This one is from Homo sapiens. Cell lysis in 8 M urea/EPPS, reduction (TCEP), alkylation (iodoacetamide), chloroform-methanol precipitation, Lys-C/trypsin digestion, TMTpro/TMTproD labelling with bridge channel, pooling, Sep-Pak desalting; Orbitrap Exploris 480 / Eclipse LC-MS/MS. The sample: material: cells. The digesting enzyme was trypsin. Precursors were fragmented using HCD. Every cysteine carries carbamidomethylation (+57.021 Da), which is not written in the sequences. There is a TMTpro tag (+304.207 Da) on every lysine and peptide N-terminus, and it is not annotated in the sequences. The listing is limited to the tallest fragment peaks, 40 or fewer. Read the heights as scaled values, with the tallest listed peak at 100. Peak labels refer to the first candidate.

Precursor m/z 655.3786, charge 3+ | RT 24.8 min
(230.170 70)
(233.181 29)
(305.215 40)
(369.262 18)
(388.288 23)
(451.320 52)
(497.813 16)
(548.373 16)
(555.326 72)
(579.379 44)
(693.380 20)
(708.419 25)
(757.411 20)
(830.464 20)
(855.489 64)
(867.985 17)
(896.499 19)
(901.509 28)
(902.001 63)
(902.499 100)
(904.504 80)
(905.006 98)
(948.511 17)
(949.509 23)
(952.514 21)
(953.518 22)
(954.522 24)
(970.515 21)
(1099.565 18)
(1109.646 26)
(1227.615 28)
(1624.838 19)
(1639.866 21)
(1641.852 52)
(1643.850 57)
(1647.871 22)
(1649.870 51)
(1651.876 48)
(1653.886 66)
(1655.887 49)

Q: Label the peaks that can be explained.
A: 451.320: y1 | 579.379: y2 | 708.419: y3 | 855.489: y4 | 970.515: y5 | 1099.565: y6 | 1227.615: y7 | 369.262: b1++ | 497.813: b3++ | 1109.646: b4 | 555.326: b4++ | 693.380: b6++ | 757.411: b7++ | 952.514: y5-H2O | 305.215: tag ion | 953.518: y5-H2O iso1 | 954.522: y5-H2O iso2

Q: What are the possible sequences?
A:
1. KQEDFEQK, firm, 99%